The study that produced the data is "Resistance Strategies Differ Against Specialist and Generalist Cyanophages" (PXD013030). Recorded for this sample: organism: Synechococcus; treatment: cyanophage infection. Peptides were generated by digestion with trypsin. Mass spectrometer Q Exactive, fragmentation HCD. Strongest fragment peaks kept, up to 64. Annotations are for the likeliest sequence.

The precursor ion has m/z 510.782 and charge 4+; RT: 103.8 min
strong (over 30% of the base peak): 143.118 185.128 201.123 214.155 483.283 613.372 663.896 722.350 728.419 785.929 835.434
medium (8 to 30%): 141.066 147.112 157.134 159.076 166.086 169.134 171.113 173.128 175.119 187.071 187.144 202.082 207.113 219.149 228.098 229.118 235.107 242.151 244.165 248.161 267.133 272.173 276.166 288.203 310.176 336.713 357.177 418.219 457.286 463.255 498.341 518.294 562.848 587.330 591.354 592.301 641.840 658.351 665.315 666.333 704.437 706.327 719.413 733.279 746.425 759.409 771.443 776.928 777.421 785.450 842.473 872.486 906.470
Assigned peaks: y1 175.119, y2 272.173, y4 457.286, y10(2+) 562.848, y11(2+) 613.372, y12(2+) 663.896, y13(2+) 728.419, y14(2+) 785.929, y15(2+) 842.473, b1 171.113, b2 242.151, b3 357.177, y13-H2O(2+) 719.413, y14-H2O(2+) 776.928, y14-NH3(2+) 777.421, a1 143.118, a2 214.155
Proposed peptide: [Carbamidomethyl]-LADLDETTTRPVTLGKPR - toss-up; alternatively LAD[Carbamidomethyl]LDETTTRPVTLGKPR - long shot